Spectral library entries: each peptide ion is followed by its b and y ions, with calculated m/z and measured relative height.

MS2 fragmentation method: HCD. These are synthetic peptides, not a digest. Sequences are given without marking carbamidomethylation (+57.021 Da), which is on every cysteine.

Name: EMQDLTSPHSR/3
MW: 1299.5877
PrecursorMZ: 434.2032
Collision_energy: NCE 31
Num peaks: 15
175.119 7 y1
200.109 15 y3²⁺
248.635 51 y4²⁺
261.090 3 b2
262.151 16 y2
292.151 32 y5²⁺
342.675 26 y6²⁺
399.210 25 y3
456.730 10 y8²⁺
496.263 100 y4
520.760 2 y9²⁺
583.295 63 y5
684.342 59 y6
797.426 13 y7
912.453 7 y8

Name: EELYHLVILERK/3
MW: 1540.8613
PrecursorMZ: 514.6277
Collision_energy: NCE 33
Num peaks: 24
147.113 3 y1
152.111 4 y2²⁺
259.092 12 b2
273.174 13 y4²⁺
303.214 8 y2
329.716 15 y5²⁺
379.250 1 y6²⁺
393.195 1 b6²⁺
432.257 40 y3
435.792 5 y7²⁺
504.322 58 y8²⁺
545.341 100 y4
585.853 44 y9²⁺
642.395 37 y10²⁺
658.425 83 y5
672.299 4 b5
698.385 7 b11²⁺
706.917 6 y11²⁺
757.493 41 y6
785.383 3 b6
870.577 32 y7
884.451 2 b7
997.535 1 b8
1007.636 5 y8

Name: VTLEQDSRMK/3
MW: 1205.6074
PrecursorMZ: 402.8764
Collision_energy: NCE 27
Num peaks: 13
147.113 8 y1
201.123 19 b2
261.147 10 y4²⁺
278.153 3 y2
382.690 14 y6²⁺
434.254 2 y3
447.211 36 y7²⁺
503.753 83 y8²⁺
521.286 23 y4
554.277 100 y9²⁺
636.313 21 y5
764.372 37 y6
893.415 36 y7

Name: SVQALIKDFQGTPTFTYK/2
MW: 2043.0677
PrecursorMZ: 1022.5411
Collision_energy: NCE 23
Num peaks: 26
147.113 6 y1
310.176 24 y2
315.166 7 b3
386.203 43 b4
411.224 37 y3
499.287 83 b5
558.292 17 y4
612.372 72 b6
716.859 7 y12²⁺
756.393 100 y6
773.401 9 y13²⁺
829.943 9 y14²⁺
855.493 33 b8
857.440 9 y7
865.462 19 y15²⁺
914.462 63 y8
929.491 41 y16²⁺
1002.562 20 b9
1042.520 7 y9
1130.620 30 b10
1189.589 35 y10
1288.690 56 b12
1304.616 67 y11
1432.711 59 y12
1545.795 19 y13
1633.858 9 b15

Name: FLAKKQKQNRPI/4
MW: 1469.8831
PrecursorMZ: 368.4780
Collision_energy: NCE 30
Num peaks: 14
229.155 13 y2
261.160 6 b2
380.572 16 y9³⁺
385.256 9 y3
404.251 100 y10³⁺
441.945 82 y11³⁺
499.299 24 y4
506.307 88 y8²⁺
570.354 74 y9²⁺
605.873 90 y10²⁺
627.357 29 y5
755.452 21 y6
883.511 22 y7
1011.606 8 y8

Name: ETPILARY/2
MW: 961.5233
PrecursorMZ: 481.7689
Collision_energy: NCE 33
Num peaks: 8
182.081 7 y1
231.098 6 b2
338.182 5 y2
366.724 48 y6²⁺
409.219 27 y3
522.303 100 y4
635.388 37 y5
732.440 63 y6

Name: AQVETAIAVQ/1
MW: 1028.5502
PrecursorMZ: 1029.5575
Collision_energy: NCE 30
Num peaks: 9
147.076 23 y1
200.103 55 b2
246.145 29 y2
299.171 40 b3
428.214 23 b4
529.262 27 b5
600.299 100 b6
713.383 30 b7
784.420 38 b8

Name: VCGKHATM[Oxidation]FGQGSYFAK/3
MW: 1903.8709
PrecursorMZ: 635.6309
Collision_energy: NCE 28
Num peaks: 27
147.113 36 y1
218.150 18 y2
260.106 32 b2
365.218 18 y3
377.687 6 b7²⁺
451.205 13 b8²⁺
524.739 16 b9²⁺
528.282 6 y4
553.250 12 b10²⁺
576.263 13 y10²⁺
615.314 7 y5
617.279 37 b11²⁺
653.319 10 b6
672.335 43 y6
689.306 13 b13²⁺
730.835 18 y13²⁺
754.366 7 b7
770.837 10 b14²⁺
794.882 8 y14²⁺
800.394 21 y7
823.393 100 y15²⁺
844.371 10 b15²⁺
857.415 55 y8
879.890 7 b16²⁺
901.402 6 b8
903.409 82 y16²⁺
1004.484 41 y9

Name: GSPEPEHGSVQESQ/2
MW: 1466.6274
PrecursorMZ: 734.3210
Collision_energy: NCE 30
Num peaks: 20
145.061 3 b2
147.076 86 y1
234.108 100 y2
363.151 10 y3
371.156 11 b4
491.210 14 y4
549.247 10 y10²⁺
553.249 5 b11²⁺
617.770 5 b12²⁺
662.294 55 y12²⁺
734.310 23 b7
791.332 4 b8
871.390 6 y8
878.364 11 b9
977.432 25 b10
1097.486 44 y10
1105.491 32 b11
1234.533 41 b12
1321.566 19 b13
1323.581 6 y12

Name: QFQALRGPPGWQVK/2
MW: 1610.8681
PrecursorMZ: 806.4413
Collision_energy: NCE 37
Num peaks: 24
147.113 100 y1
246.181 54 y2
276.134 36 b2
374.240 17 y3
404.193 22 b3
475.230 12 b4
560.319 11 y4
619.825 12 b11²⁺
683.854 5 b12²⁺
714.393 11 y6
742.412 12 y13²⁺
744.415 33 b6
801.437 20 b7
811.446 16 y7
868.468 15 y8
898.489 9 b8
1024.569 27 y9
1052.564 45 b10
1137.653 13 y10
1208.690 20 y11
1238.643 57 b11
1336.748 23 y12
1366.702 21 b12
1483.817 9 y13

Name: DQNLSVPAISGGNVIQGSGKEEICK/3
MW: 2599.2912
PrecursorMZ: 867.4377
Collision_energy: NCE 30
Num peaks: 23
147.113 5 y1
244.093 23 b2
307.143 10 y2
358.136 24 b3
420.228 2 y3
471.220 11 b4
549.270 2 y4
558.252 3 b5
657.320 2 b6
788.393 2 y15²⁺
831.909 8 y16²⁺
863.429 3 y7
888.451 6 y17²⁺
923.970 3 y18²⁺
950.461 2 y8
972.496 100 y19²⁺
1007.483 9 y9
1022.031 8 y20²⁺
1065.547 13 y21²⁺
1122.089 2 y22²⁺
1135.541 4 y10
1179.110 3 y23²⁺
1248.625 5 y11

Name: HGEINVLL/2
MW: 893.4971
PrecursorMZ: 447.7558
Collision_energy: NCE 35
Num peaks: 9
132.102 17 y1
195.088 9 b2
245.186 11 y2
276.132 3 b5²⁺
324.130 16 b3
437.214 25 b4
551.257 100 b5
650.326 66 b6
763.410 4 b7

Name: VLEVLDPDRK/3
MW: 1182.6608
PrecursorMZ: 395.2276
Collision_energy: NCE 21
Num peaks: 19
147.113 1 y1
152.111 2 y2²⁺
213.160 28 b2
258.150 48 y4²⁺
303.214 8 y2
315.664 4 y5²⁺
342.202 15 b3
372.206 11 y6²⁺
418.241 3 y3
421.740 20 y7²⁺
441.271 5 b4
486.261 100 y8²⁺
515.294 44 y4
542.803 71 y9²⁺
554.355 1 b5
630.321 17 y5
669.382 1 b6
743.405 18 y6
842.473 4 y7

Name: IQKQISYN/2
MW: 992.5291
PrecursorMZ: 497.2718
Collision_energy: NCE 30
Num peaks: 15
133.061 100 y1
242.150 38 b2
296.124 24 y2
349.713 2 b6²⁺
370.245 13 b3
383.156 8 y3
440.730 3 y7²⁺
496.240 4 y4
498.303 19 b4
611.388 10 b5
624.299 5 y5
698.420 9 b6
752.394 60 y6
861.483 5 b7
880.452 21 y7